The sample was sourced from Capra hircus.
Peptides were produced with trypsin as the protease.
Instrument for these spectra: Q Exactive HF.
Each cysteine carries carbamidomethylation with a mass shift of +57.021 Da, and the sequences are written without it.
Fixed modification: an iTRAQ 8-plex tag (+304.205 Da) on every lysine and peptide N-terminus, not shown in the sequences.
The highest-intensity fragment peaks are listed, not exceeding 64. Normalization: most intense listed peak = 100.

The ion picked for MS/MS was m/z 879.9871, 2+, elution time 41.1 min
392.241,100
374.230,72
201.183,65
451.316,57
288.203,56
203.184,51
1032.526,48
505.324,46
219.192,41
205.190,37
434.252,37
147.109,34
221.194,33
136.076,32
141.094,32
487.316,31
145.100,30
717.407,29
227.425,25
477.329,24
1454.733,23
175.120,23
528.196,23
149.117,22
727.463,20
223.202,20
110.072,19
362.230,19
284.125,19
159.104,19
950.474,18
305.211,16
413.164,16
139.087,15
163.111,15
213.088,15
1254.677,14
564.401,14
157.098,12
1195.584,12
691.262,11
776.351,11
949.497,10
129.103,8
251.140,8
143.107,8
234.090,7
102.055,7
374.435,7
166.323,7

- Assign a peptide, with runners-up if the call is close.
  SLPDAEDYIK
Match confidence: 0.99

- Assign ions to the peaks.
  imm. E: 102.06
imm. Y: 136.08
int PDA: 284.13
whole tag: 305.21
b1: 392.24
int PDAE: 413.16
y1: 451.32
a2: 477.33
b2-H2O: 487.32
b2: 505.32
int PDAED: 528.20
y2: 564.40
b4: 717.41
y3: 727.46
b7: 1032.53
b8: 1195.58

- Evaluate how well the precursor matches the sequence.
  The theoretical value, m/z 879.9903, yields a relative error of -3.7 ppm.

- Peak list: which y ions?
  y1, y2 and y3.